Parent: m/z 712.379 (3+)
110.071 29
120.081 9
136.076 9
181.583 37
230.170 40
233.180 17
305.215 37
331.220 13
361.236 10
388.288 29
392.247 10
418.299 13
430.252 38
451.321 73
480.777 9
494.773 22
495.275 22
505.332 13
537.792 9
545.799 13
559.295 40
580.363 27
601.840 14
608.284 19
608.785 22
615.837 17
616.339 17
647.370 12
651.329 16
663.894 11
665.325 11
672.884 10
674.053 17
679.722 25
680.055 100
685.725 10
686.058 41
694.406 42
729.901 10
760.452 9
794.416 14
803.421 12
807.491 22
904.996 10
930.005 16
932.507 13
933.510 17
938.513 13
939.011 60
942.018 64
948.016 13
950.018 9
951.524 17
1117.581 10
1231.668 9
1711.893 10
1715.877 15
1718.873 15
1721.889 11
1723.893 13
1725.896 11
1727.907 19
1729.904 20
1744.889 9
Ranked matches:
1. [TMTpro]-SLRES[Phospho]EELLNEK[TMTpro] [very high]
Mods: a TMTpro tag on the N-terminus, phosphorylation on S5 and a TMTpro tag on K12 | Formula: C76[13C]14H154N19[15N]4O33P | Calculated monoisotopic mass: 2134.1168 Da | Cleavages seen: 8 of 11 | Neutral mass: 2134.115 Da | Stretches of unproven order: E4-E7
Labelled peaks:
451.321  y1
580.363  y2
694.406  y3
807.491  y4
392.247  b1
505.332  b2
331.220  b3^2
608.284  b7^2
430.252  b5-98^2
494.773  b6-98^2
1117.581  b7-98
559.295  b7-98^2
615.837  b8-98^2
679.722  precursor-98^3
305.215  intact tag
495.275  b6-98^2+i
608.785  b7^2+i
616.339  b8-98^2+i

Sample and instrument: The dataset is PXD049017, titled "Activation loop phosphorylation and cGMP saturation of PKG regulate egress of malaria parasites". Sample origin: Plasmodium falciparum 3D7. Sample conditions: strain: 3D7; material: schizonts; treatment: compound 2 for 2 h then washout for 15 min; extract: phosphopeptides (SMOAC TiO2 and Fe-NTA), high pH reversed-phase fraction; tmt mix: PKG-GFP control, pkg T695A and pkg T695E lines (rapamycin treated), 3 biological x 2 technical replicates; fraction: 4. Digestion of the proteins employed trypsin. Which instrument and fragmentation? Orbitrap Eclipse and HCD.